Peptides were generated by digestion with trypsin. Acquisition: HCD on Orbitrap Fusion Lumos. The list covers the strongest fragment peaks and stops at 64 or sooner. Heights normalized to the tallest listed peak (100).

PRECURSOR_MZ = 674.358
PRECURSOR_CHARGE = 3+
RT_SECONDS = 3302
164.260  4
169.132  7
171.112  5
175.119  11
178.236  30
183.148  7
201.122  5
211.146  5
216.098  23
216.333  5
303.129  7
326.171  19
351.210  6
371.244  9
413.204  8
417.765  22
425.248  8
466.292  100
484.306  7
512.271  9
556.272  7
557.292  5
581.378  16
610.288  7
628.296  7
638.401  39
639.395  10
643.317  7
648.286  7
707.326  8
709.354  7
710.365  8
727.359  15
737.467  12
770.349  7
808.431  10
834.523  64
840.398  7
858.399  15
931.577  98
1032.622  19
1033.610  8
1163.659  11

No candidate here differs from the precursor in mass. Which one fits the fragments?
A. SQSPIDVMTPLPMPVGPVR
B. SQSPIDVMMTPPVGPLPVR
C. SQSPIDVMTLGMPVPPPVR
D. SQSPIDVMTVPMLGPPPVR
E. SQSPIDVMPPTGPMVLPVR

The answer is B, SQSPIDVMMTPPVGPLPVR. In terms of matched b and y ions, the counts are 8 for A, 16 for B, 8 for C, 8 for D and 8 for E.

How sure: confident
Annotated peaks:
175.119 y1
183.148 int. PI-CO
211.146 int. PI
216.098 b2
303.129 b3
326.171 int. PID
371.244 y3
413.204 int. SPID
417.765 y8^2
466.292 y9^2
581.378 y5
610.288 b6-H2O
628.296 b6
638.401 y6
709.354 b7-H2O
727.359 b7
737.467 y7
834.523 y8
840.398 b8-H2O
858.399 b8
931.577 y9
1032.622 y10
1163.659 y11